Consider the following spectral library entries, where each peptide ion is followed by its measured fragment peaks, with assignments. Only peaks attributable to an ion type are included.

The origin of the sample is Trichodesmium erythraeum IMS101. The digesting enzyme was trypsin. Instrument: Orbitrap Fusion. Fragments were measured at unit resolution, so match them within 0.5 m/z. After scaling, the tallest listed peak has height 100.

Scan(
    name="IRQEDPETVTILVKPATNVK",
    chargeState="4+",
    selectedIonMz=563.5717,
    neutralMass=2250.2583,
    data=[(147.0, 4, "y1"), (242.2, 5, "a2"), (246.1, 7, "y2"), (527.3, 11, "b4"), (528.2, 5, "b4 13C"), (592.3, 10, "y11^2"), (611.3, 7, "y6-H2O"), (624.3, 8, "b5-H2O"), (629.3, 22, "y6"), (630.4, 10, "y6 13C"), (669.3, 100, "b18^3"), (692.4, 7, "y13^2"), (757.4, 13, "y7"), (856.4, 9, "y8"), (868.3, 9, "b7"), (869.4, 4, "b7 13C"), (969.6, 6, "y9")]
)
Probability correct: 0.98

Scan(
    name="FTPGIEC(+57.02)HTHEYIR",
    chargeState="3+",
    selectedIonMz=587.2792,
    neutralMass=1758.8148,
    data=[(157.1, 100, "y1-H2O"), (175.2, 55, "y1"), (221.1, 60, "a2"), (249.1, 19, "b2"), (451.3, 31, "y3"), (478.2, 17, "y7^2"), (504.9, 52, "y12^3"), (522.3, 20, "b9^2"), (558.2, 36, "y8^2"), (580.3, 39, "y4"), (645.4, 96, "b6"), (708.3, 83, "y11^2"), (717.4, 77, "y5"), (718.4, 35, "y5 13C"), (756.8, 77, "y12^2"), (818.4, 49, "y6"), (955.4, 32, "y7"), (956.4, 21, "y7 13C"), (1043.5, 19, "b9"), (1044.5, 16, "b9 13C"), (1115.4, 18, "y8")]
)
Probability correct: 0.99

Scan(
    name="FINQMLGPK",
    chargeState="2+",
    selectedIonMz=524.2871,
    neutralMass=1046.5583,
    data=[(147.0, 8, "y1"), (226.2, 7, "y2-H2O"), (233.1, 78, "a2"), (243.1, 14, "b2-H2O"), (244.2, 27, "y2"), (261.1, 13, "b2"), (283.1, 5, "y3-H2O"), (301.2, 33, "y3"), (414.2, 20, "y4"), (503.1, 5, "b4"), (528.2, 5, "y5-NH3"), (545.2, 22, "y5"), (546.2, 5, "y5 13C"), (656.3, 8, "y6-NH3"), (673.3, 12, "y6"), (770.3, 17, "y7-NH3"), (771.4, 10, "y7-NH3 13C"), (787.4, 100, "y7"), (900.4, 12, "y8")]
)
Probability correct: 0.99

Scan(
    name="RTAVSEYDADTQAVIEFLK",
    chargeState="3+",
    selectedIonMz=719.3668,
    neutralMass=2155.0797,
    data=[(136.1, 32, "imm Y"), (147.0, 18, "y1"), (230.1, 17, "a2"), (243.1, 13, "y2-NH3"), (260.2, 20, "y2"), (400.2, 21, "a4"), (407.2, 34, "y3"), (428.2, 29, "b4"), (429.2, 10, "b4 13C"), (487.2, 10, "a5"), (497.3, 20, "b5-H2O or b9^2"), (515.2, 20, "b5"), (536.3, 27, "y4"), (605.2, 16, "b11^2"), (616.3, 19, "a6"), (631.4, 10, "y5-H2O"), (644.3, 100, "b6"), (645.3, 40, "b6 13C"), (649.4, 44, "y5"), (650.4, 21, "y5 13C"), (748.4, 39, "y6"), (779.4, 14, "a7"), (807.4, 36, "b7"), (808.4, 14, "b7 13C"), (819.5, 68, "y7"), (820.4, 33, "y7 13C"), (922.4, 78, "b8"), (993.4, 15, "b9"), (1108.4, 54, "b10"), (1109.4, 34, "b10 13C"), (1163.6, 12, "y10"), (1191.5, 15, "b11-H2O")]
)
Probability correct: 0.99